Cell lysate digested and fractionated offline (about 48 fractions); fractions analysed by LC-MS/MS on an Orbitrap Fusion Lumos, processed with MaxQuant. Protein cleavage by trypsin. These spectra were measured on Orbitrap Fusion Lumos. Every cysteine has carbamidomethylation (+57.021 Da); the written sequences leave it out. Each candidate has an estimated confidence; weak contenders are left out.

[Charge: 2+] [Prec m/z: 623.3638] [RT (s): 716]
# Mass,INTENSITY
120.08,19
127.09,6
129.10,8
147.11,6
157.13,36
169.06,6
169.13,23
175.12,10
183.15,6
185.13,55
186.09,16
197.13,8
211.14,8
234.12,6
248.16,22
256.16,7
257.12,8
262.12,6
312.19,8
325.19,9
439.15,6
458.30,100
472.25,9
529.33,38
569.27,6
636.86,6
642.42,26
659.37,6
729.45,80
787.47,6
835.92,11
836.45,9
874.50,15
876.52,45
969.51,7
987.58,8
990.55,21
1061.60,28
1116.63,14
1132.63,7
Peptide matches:
1. LAANFSLAPITK: 99%
Molecular formula: C58H96N14O16 | Theoretical neutral mass: 1244.7129 Da | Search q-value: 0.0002 | Measured neutral mass: 1244.713 Da
Fragment matches: 120.08 (Imm-F); 129.10 (y1-H2O); 147.11 (y1); 157.13 (a2); 183.15 (internal-PI-CO); 185.13 (b2); 186.09 (internal-AN); 211.14 (internal-PI); 234.12 (internal-NF-CO); 248.16 (y2); 256.16 (b3); 257.12 (internal-AAN); 262.12 (internal-NF); 312.19 (internal-PIT); 458.30 (y4); 529.33 (y5); 642.42 (y6); 729.45 (y7); 876.52 (y8); 990.55 (y9); 1061.60 (y10); 1132.63 (y11)